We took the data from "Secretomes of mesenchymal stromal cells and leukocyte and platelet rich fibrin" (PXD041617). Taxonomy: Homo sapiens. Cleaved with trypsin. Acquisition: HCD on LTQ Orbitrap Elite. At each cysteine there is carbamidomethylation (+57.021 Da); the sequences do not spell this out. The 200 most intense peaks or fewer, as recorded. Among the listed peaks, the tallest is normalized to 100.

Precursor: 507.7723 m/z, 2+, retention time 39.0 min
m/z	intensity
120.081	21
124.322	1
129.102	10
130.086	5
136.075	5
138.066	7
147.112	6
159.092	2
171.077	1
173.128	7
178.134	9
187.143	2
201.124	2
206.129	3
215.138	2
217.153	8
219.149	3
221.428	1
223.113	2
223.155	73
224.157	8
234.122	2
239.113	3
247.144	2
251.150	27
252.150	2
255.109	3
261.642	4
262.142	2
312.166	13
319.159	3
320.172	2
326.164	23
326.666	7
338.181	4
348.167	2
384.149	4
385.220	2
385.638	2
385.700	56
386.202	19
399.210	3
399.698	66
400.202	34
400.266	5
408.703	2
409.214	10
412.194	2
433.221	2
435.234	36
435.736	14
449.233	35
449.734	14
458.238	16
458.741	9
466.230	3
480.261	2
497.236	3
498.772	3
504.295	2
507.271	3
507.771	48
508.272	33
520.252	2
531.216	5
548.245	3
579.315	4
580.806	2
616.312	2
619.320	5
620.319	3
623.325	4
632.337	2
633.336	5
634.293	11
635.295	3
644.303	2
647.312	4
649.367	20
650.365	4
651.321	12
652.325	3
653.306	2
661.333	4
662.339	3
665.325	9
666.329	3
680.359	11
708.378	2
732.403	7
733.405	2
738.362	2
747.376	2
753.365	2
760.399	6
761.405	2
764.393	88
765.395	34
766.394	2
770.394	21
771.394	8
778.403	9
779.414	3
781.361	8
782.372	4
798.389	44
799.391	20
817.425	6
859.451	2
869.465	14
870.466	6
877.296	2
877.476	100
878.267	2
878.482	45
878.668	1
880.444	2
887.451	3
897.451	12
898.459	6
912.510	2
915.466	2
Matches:
  HIDREFVV (prob. 99%)
Calculated monoisotopic mass: 1013.5294 Da; Cleavages seen: 7 of 7; Species: Homo sapiens; Peptide ends: one end was not made by the enzyme; Residues whose order the peaks leave open: none
Marked peaks: {"217.153": "y2", "649.367": "y5", "764.393": "y6", "877.476": "y7", "251.150": "b2", "261.642": "b4²⁺", "651.321": "b5", "326.164": "b5²⁺", "798.389": "b6", "399.698": "b6²⁺", "897.451": "b7", "449.233": "b7²⁺", "632.337": "y5-NH3", "348.167": "b3-H2O", "634.293": "b5-NH3", "781.361": "b6-NH3", "223.155": "a2", "338.181": "a3", "623.325": "a5", "770.394": "a6", "869.465": "a7", "498.772": "p-H2O²⁺", "507.771": "p²⁺", "219.149": "int FV-CO", "247.144": "int FV", "385.220": "int IDR", "433.221": "int REF", "548.245": "int DREF", "120.081": "Imm-F", "224.157": "a2 iso1", "252.150": "b2 iso1", "262.142": "b4²⁺ iso1", "326.666": "b5²⁺ iso1", "400.202": "b6²⁺ iso1", "449.734": "b7²⁺ iso1", "508.272": "p²⁺ iso1", "635.295": "b5-NH3 iso1", "650.365": "y5 iso1", "652.325": "b5 iso1", "765.395": "y6 iso1", "766.394": "y6 iso2", "771.394": "a6 iso1", "799.391": "b6 iso1", "870.466": "a7 iso1", "878.482": "y7 iso1", "898.459": "b7 iso1"}